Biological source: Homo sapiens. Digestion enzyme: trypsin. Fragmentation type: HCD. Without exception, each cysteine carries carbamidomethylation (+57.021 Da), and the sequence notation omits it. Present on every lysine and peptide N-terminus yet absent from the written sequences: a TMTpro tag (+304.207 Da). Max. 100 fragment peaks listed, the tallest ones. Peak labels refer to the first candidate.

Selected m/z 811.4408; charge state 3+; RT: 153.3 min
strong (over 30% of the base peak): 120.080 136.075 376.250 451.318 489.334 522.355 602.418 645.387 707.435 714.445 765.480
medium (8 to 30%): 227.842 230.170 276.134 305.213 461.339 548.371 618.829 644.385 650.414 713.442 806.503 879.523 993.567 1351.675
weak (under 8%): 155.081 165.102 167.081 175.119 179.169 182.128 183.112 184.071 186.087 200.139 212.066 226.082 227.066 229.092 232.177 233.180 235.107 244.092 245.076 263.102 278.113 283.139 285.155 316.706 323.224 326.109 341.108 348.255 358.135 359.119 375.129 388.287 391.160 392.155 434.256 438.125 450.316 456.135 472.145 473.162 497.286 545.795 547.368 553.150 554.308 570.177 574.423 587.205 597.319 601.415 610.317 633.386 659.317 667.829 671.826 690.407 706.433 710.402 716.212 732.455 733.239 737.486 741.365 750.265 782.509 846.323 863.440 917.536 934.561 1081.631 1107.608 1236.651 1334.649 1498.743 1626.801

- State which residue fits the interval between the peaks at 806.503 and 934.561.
  The gap comes to 128.058. The residue that fits is glutamine (Q), residue mass 128.059.

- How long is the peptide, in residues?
  Peptide length = 16 residues.

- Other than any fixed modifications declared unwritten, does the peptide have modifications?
  Nope.

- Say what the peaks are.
    451.318 y1
  522.355 y2
  650.414 y3
  707.435 y4
  806.503 y5
  934.561 y6
  1081.631 y7
  376.250 b1
  489.334 b2
  602.418 b3
  765.480 b4
  879.523 b5
  993.567 b6
  1107.608 b7
  1236.651 b8
  1351.675 b9
  1498.743 b10
  1626.801 b11
  633.386 y3-NH3
  690.407 y4-NH3
  917.536 y6-NH3
  1334.649 b9-NH3
  348.255 a1
  461.339 a2
  574.423 a3
  737.486 a4
  186.087 GQ internal
  226.082 NE-H2O internal
  227.066 ED-H2O internal
  229.092 NN internal
  235.107 DF-CO internal
  244.092 NE internal
  245.076 ED internal
  263.102 DF internal
  276.134 FQ internal
  278.113 YN internal
  285.155 QVG internal
  341.108 NED-H2O internal
  358.135 NNE internal
  359.119 NED internal
  391.160 DFQ internal
  392.155 YNN internal
  473.162 NNED internal
  120.080 Imm-F
  136.075 Imm-Y
  305.213 intact tag

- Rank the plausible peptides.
  AIIYNNNEDFQVGQAK (confidence 0.99)

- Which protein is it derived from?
  Transketolase (TKT, P29401), residues 478 to 493.